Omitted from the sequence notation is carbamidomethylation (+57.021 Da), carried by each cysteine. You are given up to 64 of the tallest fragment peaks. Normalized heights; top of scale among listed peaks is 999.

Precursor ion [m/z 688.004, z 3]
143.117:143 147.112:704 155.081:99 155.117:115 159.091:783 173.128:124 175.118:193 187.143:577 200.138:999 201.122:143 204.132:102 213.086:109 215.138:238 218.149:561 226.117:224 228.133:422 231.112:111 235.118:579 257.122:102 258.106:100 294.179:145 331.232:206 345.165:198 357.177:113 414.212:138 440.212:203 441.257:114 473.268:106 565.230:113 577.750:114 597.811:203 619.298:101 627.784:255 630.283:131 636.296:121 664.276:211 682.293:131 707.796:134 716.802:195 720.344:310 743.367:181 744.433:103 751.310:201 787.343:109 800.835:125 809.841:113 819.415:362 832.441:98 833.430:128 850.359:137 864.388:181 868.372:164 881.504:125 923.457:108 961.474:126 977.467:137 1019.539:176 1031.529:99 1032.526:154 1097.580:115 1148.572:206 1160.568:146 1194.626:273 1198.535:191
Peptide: HPQM[Oxidation]ATWPSEHNWIIAK
Certainty: very strong
Not ruled out: nothing close
Molecular formula: C94H136N26O25S | Calculated monoisotopic mass: 2060.9891 Da | Backbone bonds with an ion: 9 of 16 | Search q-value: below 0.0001 | Source protein: CREG-like beta-barrel domain-containing protein (PTTT1_LOCUS20271, A0A8J9TKR9) | Precursor neutral mass: 2060.990 Da
What each peak is: 200.138 is y_2-H2O, 159.091 is imm W, 147.112 is y_1, 235.118 is b_2, 218.149 is y_2, 1194.626 is y_10, 664.276 is b_6-H2O, 331.232 is y_3, 597.811 is y_10++, 751.310 is int(PSEHNW), 345.165 is b_3-H2O, 716.802 is b_12++, 868.372 is b_7, 201.122 is y_2-NH3, 414.212 is int(NWI), 850.359 is b_7-H2O, 707.796 is b_12-H2O++, 682.293 is b_6, 800.835 is b_13-H2O++, 565.230 is int(PSEHN), 809.841 is b_13++, 744.433 is y_6

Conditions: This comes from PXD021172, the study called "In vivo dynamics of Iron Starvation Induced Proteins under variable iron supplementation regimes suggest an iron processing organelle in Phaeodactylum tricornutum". The biological source of the sample is Phaeodactylum tricornutum. Recorded for this sample: material: cells. Proteolysis was carried out with trypsin. Tandem mass spectra were obtained on Q Exactive Plus.